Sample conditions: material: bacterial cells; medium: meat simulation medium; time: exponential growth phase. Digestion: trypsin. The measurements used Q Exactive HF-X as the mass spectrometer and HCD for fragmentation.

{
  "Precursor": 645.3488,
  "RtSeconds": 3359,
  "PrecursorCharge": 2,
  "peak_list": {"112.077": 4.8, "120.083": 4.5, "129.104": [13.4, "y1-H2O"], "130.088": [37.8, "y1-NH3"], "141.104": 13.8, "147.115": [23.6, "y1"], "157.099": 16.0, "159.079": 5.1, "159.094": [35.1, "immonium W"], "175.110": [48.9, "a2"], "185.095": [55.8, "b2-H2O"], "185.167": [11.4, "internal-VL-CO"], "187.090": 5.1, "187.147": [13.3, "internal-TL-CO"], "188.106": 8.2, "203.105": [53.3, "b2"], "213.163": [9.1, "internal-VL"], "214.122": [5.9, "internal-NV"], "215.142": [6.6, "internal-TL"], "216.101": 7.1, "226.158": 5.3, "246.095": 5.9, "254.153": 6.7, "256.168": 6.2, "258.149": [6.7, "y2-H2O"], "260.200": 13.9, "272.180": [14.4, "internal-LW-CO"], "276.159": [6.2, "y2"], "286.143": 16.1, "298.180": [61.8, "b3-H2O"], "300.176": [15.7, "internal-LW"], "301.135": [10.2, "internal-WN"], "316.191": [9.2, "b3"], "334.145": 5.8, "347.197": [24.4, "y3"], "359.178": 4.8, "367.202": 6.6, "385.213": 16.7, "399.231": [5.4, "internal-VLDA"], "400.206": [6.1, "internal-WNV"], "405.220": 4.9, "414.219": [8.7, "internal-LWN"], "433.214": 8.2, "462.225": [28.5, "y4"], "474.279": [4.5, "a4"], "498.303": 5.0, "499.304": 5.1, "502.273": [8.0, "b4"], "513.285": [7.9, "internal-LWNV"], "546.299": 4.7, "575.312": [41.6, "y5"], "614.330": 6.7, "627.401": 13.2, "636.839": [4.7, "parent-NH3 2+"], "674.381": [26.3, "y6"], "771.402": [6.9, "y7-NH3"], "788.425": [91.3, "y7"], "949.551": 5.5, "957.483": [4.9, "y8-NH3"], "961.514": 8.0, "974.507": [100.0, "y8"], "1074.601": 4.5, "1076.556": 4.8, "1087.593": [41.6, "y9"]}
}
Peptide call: TTLWNVLDAEK - very high, 99%
Precursor mass error: +13.0 ppm
Matched intensity: 79%
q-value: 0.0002
Protein match: D-alanine--D-alanyl carrier protein ligase (dltA, A0A7Z8G4I0)
Taxon: Carnobacterium divergens
Measured neutral mass: 1288.683 Da
Residues the ladder does not order: none